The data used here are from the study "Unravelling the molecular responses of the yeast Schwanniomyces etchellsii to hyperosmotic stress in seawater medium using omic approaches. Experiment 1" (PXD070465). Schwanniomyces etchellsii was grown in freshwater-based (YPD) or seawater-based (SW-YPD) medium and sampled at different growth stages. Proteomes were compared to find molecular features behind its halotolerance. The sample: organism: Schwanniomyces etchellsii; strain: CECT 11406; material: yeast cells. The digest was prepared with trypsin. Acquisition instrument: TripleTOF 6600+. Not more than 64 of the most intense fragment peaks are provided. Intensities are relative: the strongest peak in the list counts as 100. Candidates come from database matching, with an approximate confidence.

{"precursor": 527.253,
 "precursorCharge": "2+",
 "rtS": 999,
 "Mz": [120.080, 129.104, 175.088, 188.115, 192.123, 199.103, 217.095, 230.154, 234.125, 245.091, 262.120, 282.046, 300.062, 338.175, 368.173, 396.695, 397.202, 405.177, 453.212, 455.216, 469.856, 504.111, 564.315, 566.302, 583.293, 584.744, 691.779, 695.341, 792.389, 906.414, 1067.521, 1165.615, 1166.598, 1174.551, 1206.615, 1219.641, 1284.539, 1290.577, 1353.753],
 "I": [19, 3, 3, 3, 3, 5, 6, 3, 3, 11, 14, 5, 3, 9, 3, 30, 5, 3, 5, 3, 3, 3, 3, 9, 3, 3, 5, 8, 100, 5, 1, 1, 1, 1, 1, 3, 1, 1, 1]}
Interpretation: FNPELDYR, 99%
Modifications: none; Formula: C48H68N12O15; Monoisotopic mass: 1052.4927 Da; Intensity explained: 71%; Measured neutral mass: 1052.491 Da
Interpreted peaks:
immonium F 120.080
a2 234.125
b2-17 245.091
b2 262.120
y6(2+) 396.695
y3 453.212
int(PELD) 455.216
y4 566.302
b5-18 583.293
y5 695.341
y6 792.389
y7 906.414